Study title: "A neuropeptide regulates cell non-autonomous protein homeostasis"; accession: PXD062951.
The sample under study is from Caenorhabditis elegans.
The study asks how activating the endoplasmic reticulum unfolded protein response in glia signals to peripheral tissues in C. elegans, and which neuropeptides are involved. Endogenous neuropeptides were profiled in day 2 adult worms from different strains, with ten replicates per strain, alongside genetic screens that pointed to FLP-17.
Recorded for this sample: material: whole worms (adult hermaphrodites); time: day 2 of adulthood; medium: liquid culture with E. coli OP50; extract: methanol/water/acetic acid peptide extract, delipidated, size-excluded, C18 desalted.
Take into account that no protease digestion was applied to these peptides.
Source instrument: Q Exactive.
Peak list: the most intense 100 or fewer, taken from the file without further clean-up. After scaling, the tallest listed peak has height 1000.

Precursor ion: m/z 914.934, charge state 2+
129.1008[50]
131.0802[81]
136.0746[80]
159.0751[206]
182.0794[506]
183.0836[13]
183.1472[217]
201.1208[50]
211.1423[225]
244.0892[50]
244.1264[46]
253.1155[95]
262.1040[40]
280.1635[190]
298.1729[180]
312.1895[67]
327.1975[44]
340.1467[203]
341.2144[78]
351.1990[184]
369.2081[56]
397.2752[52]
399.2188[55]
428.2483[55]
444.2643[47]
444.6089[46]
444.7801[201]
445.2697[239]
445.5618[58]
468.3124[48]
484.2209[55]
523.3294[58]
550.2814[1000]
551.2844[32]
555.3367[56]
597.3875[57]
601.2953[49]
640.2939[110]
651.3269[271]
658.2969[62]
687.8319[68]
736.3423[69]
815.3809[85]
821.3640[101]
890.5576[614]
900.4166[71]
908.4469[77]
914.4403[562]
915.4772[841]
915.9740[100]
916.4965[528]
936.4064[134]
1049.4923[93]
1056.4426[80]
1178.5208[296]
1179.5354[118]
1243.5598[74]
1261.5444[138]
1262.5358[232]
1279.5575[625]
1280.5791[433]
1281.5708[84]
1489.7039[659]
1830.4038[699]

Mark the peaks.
{"131.0802": "int. SA-CO", "136.0746": "immonium Y", "159.0751": "int. SA", "182.0794": "y(1)", "183.0836": "y(1) isotope", "183.1472": "int. PI-CO", "201.1208": "int. IS", "211.1423": "int. PI", "244.1264": "b(2)", "253.1155": "y(2)", "280.1635": "int. PIS-H2O", "298.1729": "int. PIS", "312.1895": "int. TPI", "340.1467": "y(3)", "369.2081": "int. PISA", "399.2188": "int. TPIS", "550.2814": "y(5)", "551.2844": "y(5) isotope", "640.2939": "b(11)^2", "651.3269": "y(6)", "736.3423": "b(13)-H2O^2", "815.3809": "b(15)-H2O^2", "821.3640": "b(7)", "936.4064": "b(8)", "1178.5208": "b(10)", "1261.5444": "b(11)-H2O", "1262.5358": "b(11)-NH3", "1279.5575": "b(11)", "1489.7039": "b(13)"}

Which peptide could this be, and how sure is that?
DKQQSAYDLETPISAY 0.99

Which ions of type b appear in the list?
b2, b7, b8, b10, b11 and b13.

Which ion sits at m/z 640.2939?
m/z 640.2939, ion b(11)^2, the first 11 residues (DKQQSAYDLET), charge 2+.